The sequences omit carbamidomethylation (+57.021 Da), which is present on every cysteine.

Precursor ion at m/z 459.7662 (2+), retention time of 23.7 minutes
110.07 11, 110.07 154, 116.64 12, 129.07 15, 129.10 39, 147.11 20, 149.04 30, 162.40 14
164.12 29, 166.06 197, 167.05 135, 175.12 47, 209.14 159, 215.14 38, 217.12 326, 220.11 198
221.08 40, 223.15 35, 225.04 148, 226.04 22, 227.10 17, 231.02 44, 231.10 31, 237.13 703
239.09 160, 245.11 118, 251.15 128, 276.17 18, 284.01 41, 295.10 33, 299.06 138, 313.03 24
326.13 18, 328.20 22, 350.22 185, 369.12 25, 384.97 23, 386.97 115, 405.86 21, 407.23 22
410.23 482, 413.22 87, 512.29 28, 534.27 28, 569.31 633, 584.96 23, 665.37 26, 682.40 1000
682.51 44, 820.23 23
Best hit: VHLGVHTR
Certainty: high, 99%
Alternative assignments: none close
Mods: none
Calculated monoisotopic mass: 917.5195 Da
Explained intensity: 63%
Species: Homo sapiens
Residues the ladder does not order: none
Matched peaks:
imm H 110.07
y1 175.12
a2 209.14
int. HL-CO 223.15
b2 237.13
int. HL 251.15
y2 276.17
b3 350.22
b4 407.23
y7 2+ 410.23
y3 413.22
y4 512.29
y5 569.31
y6-NH3 665.37
y6 682.40

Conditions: Derived from Homo sapiens. The sample was digested using trypsin. The experiment used HCD for fragmentation.